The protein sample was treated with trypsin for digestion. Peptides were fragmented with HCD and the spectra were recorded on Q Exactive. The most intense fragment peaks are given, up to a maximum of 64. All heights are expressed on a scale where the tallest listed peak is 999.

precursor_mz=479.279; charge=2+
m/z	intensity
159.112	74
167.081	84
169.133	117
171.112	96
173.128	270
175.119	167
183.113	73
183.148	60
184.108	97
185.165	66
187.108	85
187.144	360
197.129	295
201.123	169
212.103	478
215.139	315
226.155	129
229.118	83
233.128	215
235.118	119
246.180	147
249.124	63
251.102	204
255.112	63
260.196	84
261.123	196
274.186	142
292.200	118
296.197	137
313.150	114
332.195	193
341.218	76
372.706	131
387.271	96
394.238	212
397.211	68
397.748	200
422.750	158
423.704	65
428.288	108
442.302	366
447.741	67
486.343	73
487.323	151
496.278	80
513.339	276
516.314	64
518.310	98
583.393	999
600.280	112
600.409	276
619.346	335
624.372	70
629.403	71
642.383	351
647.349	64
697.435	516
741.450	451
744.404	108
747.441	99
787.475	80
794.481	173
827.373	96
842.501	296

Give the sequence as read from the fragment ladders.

From precursor m/z 479.279 and charge 2+, the neutral mass comes to 956.543 Da.

y ladder as read from the C-terminus, with water plus a proton (19.018) as the base:
y1 175.119: +156.101 = R
y2 274.186: +99.067 = V
y3 387.271: +113.085 = L/I
y4 486.343: +99.072 = V
y5 583.393: +97.050 = P
y6 697.435: +114.042 = N
y7 794.481: +97.046 = P
Delta (MH+ - last y): 163.07 = Y

Sequence matched: YPNPVIVR (theoretical mass 956.544 Da). The masses do not tell L from I, so that choice is not read from the ladders.

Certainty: 99%
What each peak is:
175.119 → y1+
233.128 → a2+
261.123 → b2+
274.186 → y2+
292.200 → y5++
387.271 → y3+
397.748 → y7++
486.343 → y4+
583.393 → y5+
697.435 → y6+
794.481 → y7+